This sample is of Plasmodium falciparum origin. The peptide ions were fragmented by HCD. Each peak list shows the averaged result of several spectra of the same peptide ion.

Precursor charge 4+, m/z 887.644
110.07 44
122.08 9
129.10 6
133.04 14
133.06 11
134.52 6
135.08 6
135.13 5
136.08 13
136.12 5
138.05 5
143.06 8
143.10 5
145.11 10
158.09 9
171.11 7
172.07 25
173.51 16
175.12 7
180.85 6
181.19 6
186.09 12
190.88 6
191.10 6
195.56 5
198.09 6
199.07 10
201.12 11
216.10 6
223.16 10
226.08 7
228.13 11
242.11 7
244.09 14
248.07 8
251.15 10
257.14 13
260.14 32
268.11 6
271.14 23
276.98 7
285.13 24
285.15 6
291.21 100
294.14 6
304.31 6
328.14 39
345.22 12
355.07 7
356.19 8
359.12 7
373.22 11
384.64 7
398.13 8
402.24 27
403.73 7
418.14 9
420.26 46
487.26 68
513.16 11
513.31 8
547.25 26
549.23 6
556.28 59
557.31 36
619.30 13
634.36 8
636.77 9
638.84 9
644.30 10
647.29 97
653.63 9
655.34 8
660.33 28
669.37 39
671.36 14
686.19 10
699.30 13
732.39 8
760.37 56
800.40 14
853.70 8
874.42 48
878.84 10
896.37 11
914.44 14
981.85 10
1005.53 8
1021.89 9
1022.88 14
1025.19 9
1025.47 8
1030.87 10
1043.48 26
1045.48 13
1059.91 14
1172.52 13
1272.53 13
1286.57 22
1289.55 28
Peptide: (+144.10)-DINC(+57.02)INGNEDIGLNASC(+57.02)EQNEENENHEK(+144.10)
Probability correct: 99%
PTMs: an iTRAQ 4-plex tag on the N-terminus, carbamidomethylation on C4, carbamidomethylation on C17 and an iTRAQ 4-plex tag on K28 | Molecular formula: C135[13C]6H223N43[15N]2O58S2 | Calculated mass: 3546.5467 Da | Matched intensity: 58% | Residues the ladder does not order: G7-N8, E9-D10, I11-Q19
Marked peaks: 110.07 [imm. H], 133.04 [imm. C(cam)], 145.11 [whole tag], 158.09 [internal NA-CO], 171.11 [internal IG], 172.07 [internal NG], 186.09 [internal NA], 216.10 [internal NE-CO], 226.08 [internal NE-H2O], 228.13 [internal IN], 244.09 [internal NE], 248.07 [internal SC(+57.02)], 260.14 [b1], 285.15 [internal ING], 291.21 [y1], 345.22 [a2], 356.19 [internal GLNA], 359.12 [internal NED], 373.22 [b2], 402.24 [y2-H2O], 418.14 [internal C(+57.02)EQ], 420.26 [y2], 487.26 [b3], 557.31 [y3], 619.30 [a4], 647.29 [b4], 671.36 [y4], 699.30 [y10-NH3^2+], 732.39 [a5], 760.37 [b5], 800.40 [y5], 874.42 [b6], 914.44 [y6], 1025.47 [y7-H2O], 1043.48 [y7], 1045.48 [b8], 1172.52 [y8], 1272.53 [b10-NH3], 1286.57 [y9], 1289.55 [b10]